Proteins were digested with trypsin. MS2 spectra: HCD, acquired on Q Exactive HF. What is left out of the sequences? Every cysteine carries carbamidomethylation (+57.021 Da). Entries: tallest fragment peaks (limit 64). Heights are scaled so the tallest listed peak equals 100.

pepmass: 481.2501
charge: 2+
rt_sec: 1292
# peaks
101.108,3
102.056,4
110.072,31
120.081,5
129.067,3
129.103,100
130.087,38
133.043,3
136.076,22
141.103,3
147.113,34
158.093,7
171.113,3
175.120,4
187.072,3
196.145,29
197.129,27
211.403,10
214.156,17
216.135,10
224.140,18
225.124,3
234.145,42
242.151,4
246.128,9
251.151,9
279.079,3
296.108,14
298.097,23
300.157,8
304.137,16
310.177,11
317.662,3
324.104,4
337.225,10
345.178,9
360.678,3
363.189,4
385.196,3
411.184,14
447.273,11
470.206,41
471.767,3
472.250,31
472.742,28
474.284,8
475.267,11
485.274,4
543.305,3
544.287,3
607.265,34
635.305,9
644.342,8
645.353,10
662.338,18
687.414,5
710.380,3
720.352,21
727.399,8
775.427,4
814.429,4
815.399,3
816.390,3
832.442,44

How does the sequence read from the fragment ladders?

At charge 2+, a precursor m/z of 481.2501 gives a neutral mass of 960.486 Da.

y ladder (C-terminus first), start = water + proton (19.018):
y1 147.113: +128.095 = K
y2 310.177: +163.064 = Y
y3 470.206: +160.029 = C(+57.02)
y4 607.265: +137.059 = H
y5 720.352: +113.087 = L/I
Gap from the last y ion to MH+: 241.14 = maybe L/I + Q; order not shown

b series, N-terminal end first, starting from the mass of a proton (1.007):
b2 242.151: +241.144 = maybe L/I + Q; order not shown
b ion 815.399: +573.248 = a gap that this step does not resolve
Remainder from the last b ion to MH+ minus water: 128.08 = K

The steps fix {241.144}LHCYK, where a mass stands for residues that they leave open. Each L may be isoleucine.

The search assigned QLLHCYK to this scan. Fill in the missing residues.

The gap of 241.144 is QL, calculated 241.143.
Total: 960.485 Da calculated, 960.486 Da from the precursor.

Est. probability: 99%
Peak identities: 101.108 -> imm. K, 110.072 -> imm. H, 129.103 -> y1-H2O, 130.087 -> y1-NH3, 133.043 -> imm. C(cam), 136.076 -> imm. Y, 147.113 -> y1, 214.156 -> a2, 224.140 -> b2-H2O, 225.124 -> b2-NH3, 242.151 -> b2, 251.151 -> int. LH, 296.108 -> int. CY-CO, 298.097 -> int. HC, 304.137 -> y4 2+, 310.177 -> y2, 317.662 -> b5-H2O 2+, 324.104 -> int. CY, 337.225 -> b3-H2O, 360.678 -> y5 2+, 411.184 -> int. LHC, 470.206 -> y3, 472.250 -> p-H2O 2+, 472.742 -> p-NH3 2+, 474.284 -> b4-H2O, 475.267 -> b4-NH3, 607.265 -> y4, 635.305 -> b5-NH3, 720.352 -> y5, 815.399 -> b6
Looks chimeric with: KGLGELESK (2+, m/z 480.77): 234.145 -> y2, 363.189 -> y3, 485.274 -> b5, 662.338 -> y6, 727.399 -> b7, 775.427 -> y7, 814.429 -> b8, 832.442 -> y8